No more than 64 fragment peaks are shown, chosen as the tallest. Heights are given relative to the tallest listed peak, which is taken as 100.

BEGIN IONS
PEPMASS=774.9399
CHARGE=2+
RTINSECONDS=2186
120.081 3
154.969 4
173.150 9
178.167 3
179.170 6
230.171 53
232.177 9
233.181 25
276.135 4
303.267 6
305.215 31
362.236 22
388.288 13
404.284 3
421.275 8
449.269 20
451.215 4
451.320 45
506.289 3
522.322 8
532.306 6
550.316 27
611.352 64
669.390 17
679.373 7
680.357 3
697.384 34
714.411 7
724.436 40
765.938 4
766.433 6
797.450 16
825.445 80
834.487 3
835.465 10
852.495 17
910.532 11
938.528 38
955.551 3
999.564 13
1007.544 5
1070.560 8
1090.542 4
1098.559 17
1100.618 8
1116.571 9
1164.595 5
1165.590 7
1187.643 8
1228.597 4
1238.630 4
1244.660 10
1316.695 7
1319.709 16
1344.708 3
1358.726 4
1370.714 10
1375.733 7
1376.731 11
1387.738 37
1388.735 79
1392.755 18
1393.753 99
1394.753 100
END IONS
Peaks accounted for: 451.320 [y(1)+]; 611.352 [y(2)+]; 724.436 [y(3)+]; 852.495 [y(4)+]; 999.564 [y(5)+]; 1100.618 [y(6)+]; 1187.643 [y(7)+]; 362.236 [b(1)+]; 449.269 [b(2)+]; 550.316 [b(3)+]; 697.384 [b(4)+]; 825.445 [b(5)+]; 938.528 [b(6)+]; 1098.559 [b(7)+]; 834.487 [y(4)-H2O+]; 835.465 [y(4)-NH3+]; 532.306 [b(3)-H2O+]; 679.373 [b(4)-H2O+]; 421.275 [a(2)+]; 522.322 [a(3)+]; 669.390 [a(4)+]; 797.450 [a(5)+]; 910.532 [a(6)+]; 1070.560 [a(7)+]; 765.938 [p-H2O++]; 766.433 [p-NH3++]; 276.135 [int(FQ)]; 120.081 [imm F]; 305.215 [intact tag]
Match: [+304.2071]-GSTFQLC[+57.0215]K[+304.2071] (prob. 0.99)
Molecular formula: C56[13C]14H115N13[15N]4O19S
Calculated monoisotopic mass: 1547.8627 Da
Matched intensity: 50%
Measured neutral mass: 1547.865 Da
Stretches of unproven order: none

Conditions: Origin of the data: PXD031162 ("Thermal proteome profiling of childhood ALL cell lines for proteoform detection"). Sample origin: Homo sapiens. Thermal proteome profiling of 20 childhood B cell precursor acute lymphoblastic leukemia cell lines was used to detect functional proteoform groups from peptide melting curves and to link proteoform thermal stability to drug sensitivity. Each TMTpro 16-plex set combines eight heating temperatures (41–63 °C) of two cell lines and was deeply fractionated by HiRIEF before LC-MS/MS. Recorded for this sample: material: cells; health: childhood B cell precursor acute lymphoblastic leukemia; extract: soluble protein after heat treatment; fraction: 56. Digestion of the proteins employed trypsin. Acquired on Q Exactive HF with HCD.